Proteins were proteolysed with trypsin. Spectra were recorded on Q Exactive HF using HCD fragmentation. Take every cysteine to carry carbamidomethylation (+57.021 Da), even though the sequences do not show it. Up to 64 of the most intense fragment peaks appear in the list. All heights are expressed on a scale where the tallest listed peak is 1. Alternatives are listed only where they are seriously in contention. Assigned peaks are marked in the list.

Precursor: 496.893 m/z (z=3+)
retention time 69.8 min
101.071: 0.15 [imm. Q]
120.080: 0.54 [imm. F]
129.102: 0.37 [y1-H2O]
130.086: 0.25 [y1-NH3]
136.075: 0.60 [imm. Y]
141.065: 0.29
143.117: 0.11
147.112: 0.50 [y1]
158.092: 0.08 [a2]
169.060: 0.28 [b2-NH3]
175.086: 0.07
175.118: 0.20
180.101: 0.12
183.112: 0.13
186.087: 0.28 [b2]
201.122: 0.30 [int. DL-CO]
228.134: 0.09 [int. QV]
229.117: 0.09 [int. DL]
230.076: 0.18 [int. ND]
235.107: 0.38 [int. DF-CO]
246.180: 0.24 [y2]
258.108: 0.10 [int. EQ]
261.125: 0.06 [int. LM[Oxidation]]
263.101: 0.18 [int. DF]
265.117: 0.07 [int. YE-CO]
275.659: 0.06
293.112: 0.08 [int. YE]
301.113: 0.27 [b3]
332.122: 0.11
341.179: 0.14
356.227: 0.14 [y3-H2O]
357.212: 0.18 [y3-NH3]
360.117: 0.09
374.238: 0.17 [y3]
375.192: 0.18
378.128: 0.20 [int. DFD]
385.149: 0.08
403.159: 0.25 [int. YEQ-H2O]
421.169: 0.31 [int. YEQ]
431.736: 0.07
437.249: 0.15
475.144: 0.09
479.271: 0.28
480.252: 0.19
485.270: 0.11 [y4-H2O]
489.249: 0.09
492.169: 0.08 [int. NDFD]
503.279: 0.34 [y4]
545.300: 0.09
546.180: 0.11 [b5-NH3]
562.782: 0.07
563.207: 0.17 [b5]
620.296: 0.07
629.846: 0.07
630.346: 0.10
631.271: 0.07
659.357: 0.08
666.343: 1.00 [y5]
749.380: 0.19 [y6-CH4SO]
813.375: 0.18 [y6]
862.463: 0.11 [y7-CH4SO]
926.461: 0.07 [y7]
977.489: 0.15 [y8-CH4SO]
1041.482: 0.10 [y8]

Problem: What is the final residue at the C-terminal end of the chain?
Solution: The residue is lysine (K).

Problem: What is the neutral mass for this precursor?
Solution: The neutral mass is 1487.657 Da, from (m/z − 1.00728) × 3.

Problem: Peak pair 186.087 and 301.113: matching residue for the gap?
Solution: gap=115.026; residue=aspartate (D); residue mass=115.027

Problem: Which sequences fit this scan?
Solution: ANDFDLM[Oxidation]YEQVK
P(correct): 99%

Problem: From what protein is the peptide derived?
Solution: Phosphoribulokinase, chloroplastic (At1g32060, P25697, Arabidopsis thaliana), residues 124 to 135.

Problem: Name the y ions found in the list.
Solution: y1, y2, y3, y4, y5, y6, y7 and y8.

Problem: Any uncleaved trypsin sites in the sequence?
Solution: None present.